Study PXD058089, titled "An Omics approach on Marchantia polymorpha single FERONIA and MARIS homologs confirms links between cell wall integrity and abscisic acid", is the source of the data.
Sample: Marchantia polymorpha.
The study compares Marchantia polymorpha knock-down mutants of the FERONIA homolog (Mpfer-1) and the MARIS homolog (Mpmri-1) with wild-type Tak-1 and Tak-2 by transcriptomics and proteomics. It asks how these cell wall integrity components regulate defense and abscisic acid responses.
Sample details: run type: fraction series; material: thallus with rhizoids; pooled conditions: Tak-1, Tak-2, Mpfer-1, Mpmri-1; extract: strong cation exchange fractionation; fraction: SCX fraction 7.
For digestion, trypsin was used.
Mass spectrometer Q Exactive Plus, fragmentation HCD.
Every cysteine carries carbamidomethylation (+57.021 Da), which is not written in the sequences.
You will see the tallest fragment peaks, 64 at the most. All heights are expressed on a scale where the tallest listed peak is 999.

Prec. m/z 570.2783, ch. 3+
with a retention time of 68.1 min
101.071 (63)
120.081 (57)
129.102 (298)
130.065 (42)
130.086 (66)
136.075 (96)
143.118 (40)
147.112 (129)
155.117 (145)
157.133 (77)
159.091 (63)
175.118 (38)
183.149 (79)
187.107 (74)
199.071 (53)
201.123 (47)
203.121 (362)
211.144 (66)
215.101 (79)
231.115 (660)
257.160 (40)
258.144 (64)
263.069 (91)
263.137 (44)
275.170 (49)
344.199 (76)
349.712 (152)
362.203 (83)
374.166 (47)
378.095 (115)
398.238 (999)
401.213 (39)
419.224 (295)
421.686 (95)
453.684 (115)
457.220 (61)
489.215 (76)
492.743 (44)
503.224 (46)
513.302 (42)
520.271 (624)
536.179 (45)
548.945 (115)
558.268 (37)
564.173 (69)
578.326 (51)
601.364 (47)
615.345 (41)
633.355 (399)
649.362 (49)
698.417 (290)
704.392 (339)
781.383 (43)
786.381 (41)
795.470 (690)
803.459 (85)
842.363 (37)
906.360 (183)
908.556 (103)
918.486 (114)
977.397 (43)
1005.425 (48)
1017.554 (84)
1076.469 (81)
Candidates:
1. M[+15.9949]DDWKVDVALTGSQK: near certain
Elemental formula: C73H117N19O26S
Calculated monoisotopic mass: 1707.8138 Da
Precursor error: -0.4 ppm
Share of listed intensity explained: 45%
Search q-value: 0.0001
Identified fragments: 147.11 (y1 +K), 275.17 (y2 +Q), 362.20 (y3 +S), 419.22 (y4 +G), 520.27 (y5 +T), 633.36 (y6 +L), 704.39 (y7 +A), 803.46 (y8 +V), 918.49 (y9 +D), 1017.55 (y10 +V), 263.07 (b2 +M[+15.9949]D), 378.10 (b3 +D), 564.17 (b4 +W), 906.36 (b7 +KVD), 453.68 (b7++), 1005.43 (b8 +V), 503.22 (b8++), 1076.47 (b9 +A), 129.10 (y1-H2O), 130.09 (y1-NH3), 257.16 (y2-H2O), 258.14 (y2-NH3), 401.21 (y4-H2O), 615.35 (y6-H2O), 199.07 (b2-CH4SO), 842.36 (b7-CH4SO), 536.18 (a4), 548.95 (precursor-CH4SO+++), 374.17 (internal TGSQ), 101.07 (imm Q), 159.09 (imm W)